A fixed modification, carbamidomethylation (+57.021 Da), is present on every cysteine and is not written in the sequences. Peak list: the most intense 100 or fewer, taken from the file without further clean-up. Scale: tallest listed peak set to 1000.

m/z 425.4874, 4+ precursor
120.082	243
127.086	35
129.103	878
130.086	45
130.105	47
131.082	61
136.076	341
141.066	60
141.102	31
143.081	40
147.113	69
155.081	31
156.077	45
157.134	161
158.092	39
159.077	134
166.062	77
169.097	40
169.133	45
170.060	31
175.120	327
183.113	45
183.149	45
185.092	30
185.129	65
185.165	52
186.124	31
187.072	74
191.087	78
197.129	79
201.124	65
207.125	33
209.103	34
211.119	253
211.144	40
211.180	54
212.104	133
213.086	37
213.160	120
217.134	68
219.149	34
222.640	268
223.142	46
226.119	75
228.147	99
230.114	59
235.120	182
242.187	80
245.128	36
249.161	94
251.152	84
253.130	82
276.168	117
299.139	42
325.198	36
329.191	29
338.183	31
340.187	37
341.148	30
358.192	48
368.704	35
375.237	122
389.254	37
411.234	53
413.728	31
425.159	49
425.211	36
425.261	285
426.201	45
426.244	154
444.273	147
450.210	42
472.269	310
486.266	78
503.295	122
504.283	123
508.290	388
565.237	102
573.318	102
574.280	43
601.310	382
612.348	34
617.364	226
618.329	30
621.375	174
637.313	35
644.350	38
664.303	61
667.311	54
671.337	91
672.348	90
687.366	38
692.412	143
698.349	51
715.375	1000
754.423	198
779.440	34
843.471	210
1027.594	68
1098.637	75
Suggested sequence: ARPFEAALKPDQVTR
Estimated confidence: 99%
Monoisotopic mass: 1697.9213 Da
Precursor mass error: -0.5 ppm
Share of listed intensity explained: 36%
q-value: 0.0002
Source protein: NADH-quinone oxidoreductase (nqo5, A0ABY3Z3B9)
Location: 666-680
Observed mass: 1697.920 Da
Residues the ladder does not order: A1-R2, A7-L8
Interpreted peaks: 120.082 [imm. F], 158.092 [y1-17], 175.120 [y1], 211.119 [b2-17], 228.147 [b2], 276.168 [y2], 325.198 [b3], 341.148 [int(PDQ)], 358.192 [y6^2], 368.704 [y13^4], 375.237 [y3], 413.728 [y7-17^2], 444.273 [a4], 472.269 [b4], 486.266 [y4-17], 503.295 [y4], 573.318 [a5], 601.310 [b5], 618.329 [y5], 698.349 [y6-17], 715.375 [y6], 843.471 [y7], 1027.594 [y9], 1098.637 [y10]

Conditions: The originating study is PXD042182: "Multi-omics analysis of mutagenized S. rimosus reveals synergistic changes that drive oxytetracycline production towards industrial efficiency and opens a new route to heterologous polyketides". The sample originates from Streptomyces rimosus subsp. rimosus. Sample conditions: material: cells. Protein digestion was performed with trypsin. The peptides were measured on Q Exactive HF. Note that fragments of known charge are reported as if singly charged.